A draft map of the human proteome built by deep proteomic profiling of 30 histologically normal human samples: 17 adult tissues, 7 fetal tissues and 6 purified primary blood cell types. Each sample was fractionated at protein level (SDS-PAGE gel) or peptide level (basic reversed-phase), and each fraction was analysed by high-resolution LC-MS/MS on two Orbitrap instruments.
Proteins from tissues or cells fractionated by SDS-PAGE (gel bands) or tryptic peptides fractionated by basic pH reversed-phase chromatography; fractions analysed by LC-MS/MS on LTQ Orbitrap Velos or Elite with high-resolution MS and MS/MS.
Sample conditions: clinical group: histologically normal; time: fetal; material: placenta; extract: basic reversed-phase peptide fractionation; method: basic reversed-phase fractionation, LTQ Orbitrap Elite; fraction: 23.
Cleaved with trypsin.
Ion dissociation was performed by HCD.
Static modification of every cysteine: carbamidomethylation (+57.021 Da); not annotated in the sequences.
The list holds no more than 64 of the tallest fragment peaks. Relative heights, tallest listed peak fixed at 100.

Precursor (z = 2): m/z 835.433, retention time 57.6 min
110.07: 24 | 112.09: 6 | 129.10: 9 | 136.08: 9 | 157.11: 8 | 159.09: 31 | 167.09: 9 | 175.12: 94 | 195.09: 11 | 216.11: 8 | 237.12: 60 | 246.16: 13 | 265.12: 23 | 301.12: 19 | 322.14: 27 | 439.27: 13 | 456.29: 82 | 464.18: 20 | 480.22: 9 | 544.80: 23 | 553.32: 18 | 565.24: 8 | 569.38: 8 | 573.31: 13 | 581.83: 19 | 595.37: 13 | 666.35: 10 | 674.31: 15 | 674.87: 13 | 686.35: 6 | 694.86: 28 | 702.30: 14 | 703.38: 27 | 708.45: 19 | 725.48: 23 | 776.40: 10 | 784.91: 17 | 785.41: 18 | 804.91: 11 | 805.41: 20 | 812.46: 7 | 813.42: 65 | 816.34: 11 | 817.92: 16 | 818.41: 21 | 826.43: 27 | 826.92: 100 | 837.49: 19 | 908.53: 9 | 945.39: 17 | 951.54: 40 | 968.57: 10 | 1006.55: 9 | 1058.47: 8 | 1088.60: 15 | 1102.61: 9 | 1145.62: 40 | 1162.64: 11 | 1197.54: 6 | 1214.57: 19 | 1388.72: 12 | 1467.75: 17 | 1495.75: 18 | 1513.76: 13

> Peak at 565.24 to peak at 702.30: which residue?
Delta = 137.06; match: histidine (H) (residue mass 137.06).

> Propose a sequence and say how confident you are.
1) TYGWGHNELRPIAR [0.99]

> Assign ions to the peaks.
826.92 → p-17(2+)
175.12 → y1
456.29 → y4
237.12 → a2
951.54 → y8-17
1145.62 → y10-17
159.09 → imm. W
694.86 → y12-17(2+)
703.38 → y12(2+)
826.43 → p-18(2+)
322.14 → b3
110.07 → imm. H
265.12 → b2
725.48 → y6
544.80 → y9-17(2+)
1214.57 → b10
581.83 → y10(2+)
837.49 → y7-17
708.45 → y6-17
553.32 → y9(2+)
785.41 → y13(2+) isotope
1495.75 → b13
1467.75 → a13
945.39 → b8
784.91 → y13(2+)
674.31 → a6
1088.60 → y9-17
702.30 → b6
439.27 → y4-17
246.16 → y2
595.37 → y5-17
674.87 → y11(2+)
573.31 → y10-17(2+)
1388.72 → y12-17
816.34 → b7
1162.64 → y10
195.09 → int GH
968.57 → y8
776.40 → y13-17(2+)
666.35 → y11-17(2+)
167.09 → int GH-28
136.08 → imm. Y
157.11 → y1-18
1058.47 → b9
565.24 → b5
112.09 → imm. R-17
1197.54 → b10-17

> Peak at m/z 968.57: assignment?
m/z 968.57 is due to y8, that is, the last 8 residues (NELRPIAR), charge 1+.